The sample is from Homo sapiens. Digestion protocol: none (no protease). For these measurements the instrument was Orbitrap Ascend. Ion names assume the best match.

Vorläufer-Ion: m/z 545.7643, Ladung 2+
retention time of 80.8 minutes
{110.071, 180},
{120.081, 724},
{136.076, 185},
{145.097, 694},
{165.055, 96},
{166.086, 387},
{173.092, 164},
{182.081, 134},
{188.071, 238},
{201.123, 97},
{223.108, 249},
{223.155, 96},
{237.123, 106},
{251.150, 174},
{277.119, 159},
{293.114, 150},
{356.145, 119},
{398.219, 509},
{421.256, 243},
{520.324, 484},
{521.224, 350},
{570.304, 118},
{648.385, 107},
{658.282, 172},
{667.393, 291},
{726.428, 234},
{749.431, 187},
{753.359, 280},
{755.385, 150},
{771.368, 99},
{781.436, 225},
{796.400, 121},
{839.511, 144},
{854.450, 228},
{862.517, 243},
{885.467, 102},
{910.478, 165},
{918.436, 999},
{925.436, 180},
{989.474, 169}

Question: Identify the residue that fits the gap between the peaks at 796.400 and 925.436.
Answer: Observed 129.036, residue mass 129.043, matched to glutamate (E).

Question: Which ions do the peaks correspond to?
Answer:
y1	166.086
y4	521.224
y5	658.282
y6	771.368
y7	918.436
y8	989.474
b2	173.092
b5	570.304
b7	796.400
b8	925.436
y2-18	277.119
y6-18	753.359
a2	145.097
int PEE	356.145
int FLH	398.219
immonium H	110.071
immonium F	120.081

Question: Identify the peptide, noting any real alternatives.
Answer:
  TAFLHPEEF, probability 0.99
Likely interfering peptide: HLVAVFNEY/2 at m/z 546.28, with y1 182.081, b2 251.150, b4 421.256, b5 520.324, b6 667.393, b7 781.436, b8 910.478